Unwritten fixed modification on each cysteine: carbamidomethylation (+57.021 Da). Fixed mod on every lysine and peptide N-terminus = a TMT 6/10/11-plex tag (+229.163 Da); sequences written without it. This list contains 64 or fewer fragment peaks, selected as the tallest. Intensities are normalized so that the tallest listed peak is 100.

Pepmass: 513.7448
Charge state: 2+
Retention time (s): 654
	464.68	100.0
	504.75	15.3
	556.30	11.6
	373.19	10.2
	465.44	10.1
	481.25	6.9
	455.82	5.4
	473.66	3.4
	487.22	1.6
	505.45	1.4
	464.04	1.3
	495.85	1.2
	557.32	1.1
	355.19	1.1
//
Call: GAES[Phospho]PTR
How sure: 0.90
PTMs: phosphorylation on S4
Formula: C36[13C]4H69N11[15N]O17P
Precursor error: +0.5 ppm
Explained intensity: 81%
Bonds covered: 1 of 6
Organism: Mus musculus
Stretches of unproven order: G1-S4, P5-R7
Ions assigned: 464.68: parent-98^2+, 504.75: parent-18^2+, 556.30: b4-98, 373.19: y3, 557.32: b4-98 M+1

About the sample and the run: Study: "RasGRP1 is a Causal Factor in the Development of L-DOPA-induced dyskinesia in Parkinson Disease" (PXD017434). The analysed material came from Mus musculus. The study asks how striatal RasGRP1 contributes to L-DOPA-induced dyskinesia in a 6-hydroxydopamine lesioned mouse model of Parkinson disease. Striatum from wild type and RasGRP1 knockout mice treated with L-DOPA was analysed by TMT-labelled phosphoproteomics, with both genotypes multiplexed in each plex. The sample: material: striatum; treatment: L-DOPA; extract: phosphopeptide enrichment (Fe-NTA). The proteins had been digested by trypsin. Instrument and fragmentation method: Orbitrap Fusion, CID. Low-resolution MS/MS; allow 0.5 m/z on fragment masses.